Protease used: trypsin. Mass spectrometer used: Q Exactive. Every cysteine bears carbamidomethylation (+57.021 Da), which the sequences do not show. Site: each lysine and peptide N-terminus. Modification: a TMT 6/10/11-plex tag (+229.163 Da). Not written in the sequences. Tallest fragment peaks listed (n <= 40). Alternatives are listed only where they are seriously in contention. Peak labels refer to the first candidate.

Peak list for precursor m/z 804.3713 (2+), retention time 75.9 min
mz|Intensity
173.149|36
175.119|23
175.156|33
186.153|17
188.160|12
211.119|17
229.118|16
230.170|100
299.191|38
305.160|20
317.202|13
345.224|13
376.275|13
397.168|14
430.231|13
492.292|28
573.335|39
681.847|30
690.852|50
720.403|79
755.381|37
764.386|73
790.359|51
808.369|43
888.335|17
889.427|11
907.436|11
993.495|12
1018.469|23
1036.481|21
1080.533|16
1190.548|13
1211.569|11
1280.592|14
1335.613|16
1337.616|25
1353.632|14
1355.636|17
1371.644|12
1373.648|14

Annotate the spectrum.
[(492.292, "y4"), (720.403, "y6"), (993.495, "y9"), (1080.533, "y10"), (1211.569, "y11"), (397.168, "b1"), (888.335, "b6"), (305.160, "y2-17"), (430.231, "b2-98"), (790.359, "b6-98"), (889.427, "b7-98"), (1018.469, "b8-98"), (755.381, "parent-98^2"), (230.170, "intact tag")]

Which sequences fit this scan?
1. S[Phospho]MSSADVEVARF - 99%